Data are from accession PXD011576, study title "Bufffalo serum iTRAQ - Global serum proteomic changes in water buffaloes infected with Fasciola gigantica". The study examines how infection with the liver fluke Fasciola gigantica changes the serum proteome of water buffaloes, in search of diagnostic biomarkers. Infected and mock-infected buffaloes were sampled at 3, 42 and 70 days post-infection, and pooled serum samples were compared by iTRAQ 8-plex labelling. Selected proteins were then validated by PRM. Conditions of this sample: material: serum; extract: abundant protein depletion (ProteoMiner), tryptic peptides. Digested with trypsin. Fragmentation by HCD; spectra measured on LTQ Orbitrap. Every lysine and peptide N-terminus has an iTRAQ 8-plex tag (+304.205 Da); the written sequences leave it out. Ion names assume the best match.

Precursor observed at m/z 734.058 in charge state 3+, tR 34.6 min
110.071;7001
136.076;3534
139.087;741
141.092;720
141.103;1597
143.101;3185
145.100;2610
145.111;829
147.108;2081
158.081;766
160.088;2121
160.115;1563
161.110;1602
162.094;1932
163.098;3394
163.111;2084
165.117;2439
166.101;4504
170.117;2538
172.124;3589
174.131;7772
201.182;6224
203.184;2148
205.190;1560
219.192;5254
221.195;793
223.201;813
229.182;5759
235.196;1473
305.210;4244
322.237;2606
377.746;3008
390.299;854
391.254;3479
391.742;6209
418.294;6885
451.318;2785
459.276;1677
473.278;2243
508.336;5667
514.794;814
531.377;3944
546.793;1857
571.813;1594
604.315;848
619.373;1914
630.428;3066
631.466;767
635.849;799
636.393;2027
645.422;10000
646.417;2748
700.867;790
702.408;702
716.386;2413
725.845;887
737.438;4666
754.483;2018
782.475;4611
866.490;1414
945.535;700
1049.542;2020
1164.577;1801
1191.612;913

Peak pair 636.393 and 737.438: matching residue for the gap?
The peaks are 101.045 apart, matching threonine (T) with residue mass 101.048.

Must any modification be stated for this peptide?
Yes. To report: oxidation on M6.

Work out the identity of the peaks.
451.318 (y1) | 508.336 (y2) | 636.393 (y3) | 737.438 (y4) | 866.490 (y5) | 418.294 (b1) | 531.377 (b2) | 645.422 (b3) | 782.475 (b4) | 391.742 (b4(2+)) | 945.535 (b5) | 473.278 (b5(2+)) | 546.793 (b6(2+)) | 619.373 (y3-NH3) | 1191.612 (y8-CH4SO) | 390.299 (a1) | 754.483 (a4) | 110.071 (H immonium) | 136.076 (Y immonium) | 305.210 (cleaved tag)

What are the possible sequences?
LINHYM(ox)NQETQGK, probability 0.99

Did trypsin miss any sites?
No, none.

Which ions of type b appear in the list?
b1, b2, b3, b4, b5 and b6.

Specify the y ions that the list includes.
y1, y2, y3, y4 and y5.